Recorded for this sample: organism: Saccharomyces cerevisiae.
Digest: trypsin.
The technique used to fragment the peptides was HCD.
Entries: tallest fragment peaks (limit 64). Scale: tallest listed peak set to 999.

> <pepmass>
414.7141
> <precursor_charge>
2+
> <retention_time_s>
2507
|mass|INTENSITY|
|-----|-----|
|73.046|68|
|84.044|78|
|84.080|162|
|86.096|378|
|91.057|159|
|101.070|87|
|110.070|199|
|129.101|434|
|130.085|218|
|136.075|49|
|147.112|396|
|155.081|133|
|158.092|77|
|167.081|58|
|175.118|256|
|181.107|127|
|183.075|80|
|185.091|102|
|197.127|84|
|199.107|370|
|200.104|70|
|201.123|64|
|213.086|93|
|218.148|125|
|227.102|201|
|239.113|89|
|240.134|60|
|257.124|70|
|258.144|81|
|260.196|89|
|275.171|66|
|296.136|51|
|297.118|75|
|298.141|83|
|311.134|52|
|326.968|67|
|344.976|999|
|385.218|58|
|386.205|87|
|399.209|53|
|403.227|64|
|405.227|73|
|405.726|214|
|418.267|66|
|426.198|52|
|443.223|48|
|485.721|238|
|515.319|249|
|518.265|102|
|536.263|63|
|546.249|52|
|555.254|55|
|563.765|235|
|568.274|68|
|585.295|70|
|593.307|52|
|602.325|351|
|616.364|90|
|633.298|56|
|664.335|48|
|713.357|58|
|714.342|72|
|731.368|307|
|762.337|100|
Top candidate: PEAQQQK
How sure: 99%
Modified residues: none
Calculated monoisotopic mass: 827.4137 Da
Precursor mass error: -0.1 ppm
Intensity explained: 37%
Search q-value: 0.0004
Specificity: one end was not made by the enzyme
Identified fragments: 84.044 immonium E-18; 84.080 immonium K-17; 101.070 immonium Q; 129.101 y1-18; 130.085 y1-17; 147.112 y1; 199.107 a2; 227.102 b2; 258.144 y2-17; 275.171 y2; 298.141 b3; 385.218 y3-18; 386.205 y3-17; 403.227 y3; 426.198 b4; 585.295 y5-17; 602.325 y5; 713.357 y6-18; 714.342 y6-17; 731.368 y6